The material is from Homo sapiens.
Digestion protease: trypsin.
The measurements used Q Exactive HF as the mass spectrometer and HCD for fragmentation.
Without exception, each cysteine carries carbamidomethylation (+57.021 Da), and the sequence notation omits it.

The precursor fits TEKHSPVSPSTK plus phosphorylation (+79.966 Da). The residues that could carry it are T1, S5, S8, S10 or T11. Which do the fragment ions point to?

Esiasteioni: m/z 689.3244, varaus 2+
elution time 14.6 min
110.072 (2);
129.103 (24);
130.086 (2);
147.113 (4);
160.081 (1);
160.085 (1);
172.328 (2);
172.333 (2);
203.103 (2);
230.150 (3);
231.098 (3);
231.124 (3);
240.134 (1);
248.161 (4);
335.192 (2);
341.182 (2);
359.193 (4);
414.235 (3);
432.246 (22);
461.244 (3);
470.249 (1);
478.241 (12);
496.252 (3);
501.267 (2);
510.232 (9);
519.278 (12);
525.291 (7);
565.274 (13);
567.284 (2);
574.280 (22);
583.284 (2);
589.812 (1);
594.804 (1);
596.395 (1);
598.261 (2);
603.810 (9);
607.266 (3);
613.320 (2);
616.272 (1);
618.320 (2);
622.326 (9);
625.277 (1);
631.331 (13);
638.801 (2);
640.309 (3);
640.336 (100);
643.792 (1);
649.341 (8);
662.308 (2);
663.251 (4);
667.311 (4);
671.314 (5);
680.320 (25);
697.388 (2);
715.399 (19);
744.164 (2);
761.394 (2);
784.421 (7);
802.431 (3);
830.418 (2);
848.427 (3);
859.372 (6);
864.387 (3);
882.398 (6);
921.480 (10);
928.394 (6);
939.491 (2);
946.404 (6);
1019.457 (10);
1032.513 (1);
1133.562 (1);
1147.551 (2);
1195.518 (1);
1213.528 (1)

The peptide is TEKHS[+79.9663]PVSPSTK; the site is S5. Putting the modification on S5 matches y5+ at 519.278, y7+ at 715.399 and b7+ at 859.372; putting it on S8 does not. Judged by y9++ at 510.232, y10++ at 574.280 and y9+ at 1019.457, the fit is to S5 and not to T1. Supporting ion data: y4+ at 432.246, y5+ at 519.278 and y7+ at 715.399. Fit: S5, not S10.

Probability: 99%
Interpreted peaks: 110.072 -> imm. H, 129.103 -> y1-H2O+, 130.086 -> y1-NH3+, 147.113 -> y1+, 203.103 -> a2+, 230.150 -> y2-H2O+, 231.098 -> b2+, 248.161 -> y2+, 335.192 -> y3+, 341.182 -> b3-H2O+, 359.193 -> b3+, 414.235 -> y4-H2O+, 432.246 -> y4+, 461.244 -> y9-H3PO4++, 478.241 -> b4-H2O+, 496.252 -> b4+, 501.267 -> y5-H2O+, 510.232 -> y9++, 519.278 -> y5+, 525.291 -> y10-H3PO4++, 565.274 -> b5-H3PO4+, 567.284 -> b11-H3PO4++, 574.280 -> y10++, 589.812 -> y11-H3PO4++, 607.266 -> b11-H2O++, 616.272 -> b11++, 638.801 -> y11++, 640.336 -> precursor-H3PO4++, 663.251 -> b5+, 680.320 -> precursor-H2O++, 697.388 -> y7-H2O+, 715.399 -> y7+, 761.394 -> b7-H3PO4+, 784.421 -> y8-H3PO4+, 848.427 -> b8-H3PO4+, 859.372 -> b7+, 864.387 -> y8-H2O+, 882.398 -> y8+, 921.480 -> y9-H3PO4+, 928.394 -> b8-H2O+, 946.404 -> b8+, 1019.457 -> y9+, 1032.513 -> b10-H3PO4+, 1133.562 -> b11-H3PO4+, 1147.551 -> y10+, 1213.528 -> b11-H2O+